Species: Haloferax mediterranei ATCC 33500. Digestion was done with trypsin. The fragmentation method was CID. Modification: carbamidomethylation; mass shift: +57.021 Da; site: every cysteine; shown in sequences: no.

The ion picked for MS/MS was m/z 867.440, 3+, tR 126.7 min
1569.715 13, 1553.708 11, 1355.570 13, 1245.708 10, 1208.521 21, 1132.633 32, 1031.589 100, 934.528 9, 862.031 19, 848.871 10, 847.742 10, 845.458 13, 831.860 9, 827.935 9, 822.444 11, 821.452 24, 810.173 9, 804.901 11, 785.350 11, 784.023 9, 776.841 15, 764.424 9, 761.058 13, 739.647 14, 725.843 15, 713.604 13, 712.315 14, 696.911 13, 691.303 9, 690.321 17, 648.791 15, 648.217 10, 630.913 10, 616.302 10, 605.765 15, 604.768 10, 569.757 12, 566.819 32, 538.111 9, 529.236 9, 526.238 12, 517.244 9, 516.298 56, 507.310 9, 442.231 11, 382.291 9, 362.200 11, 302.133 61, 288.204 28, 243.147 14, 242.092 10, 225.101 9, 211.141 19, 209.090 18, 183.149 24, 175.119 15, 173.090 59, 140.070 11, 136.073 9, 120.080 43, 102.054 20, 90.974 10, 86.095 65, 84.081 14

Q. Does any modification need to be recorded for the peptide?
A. Negative.

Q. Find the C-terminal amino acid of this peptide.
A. Residue: arginine (R).

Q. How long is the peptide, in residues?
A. A total of 22 residues.

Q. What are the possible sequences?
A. TAEPQYQNFEFLTPIGSIFELR
Estimated confidence: firm

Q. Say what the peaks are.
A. 86.10 Imm-L/I, 102.05 Imm-E, 120.08 Imm-F, 136.07 Imm-Y, 173.09 b2+, 175.12 y1+, 183.15 internal PI-CO, 211.14 internal PI, 288.20 y2+, 302.13 b3+, 516.30 y9++, 566.82 y10++, 690.32 b6+, 696.91 y12++, 764.42 y6+, 821.45 y7+, 934.53 y8+, 1031.59 y9+, 1132.63 y10+, 1208.52 b10+, 1245.71 y11+, 1355.57 b11+, 1569.72 b13+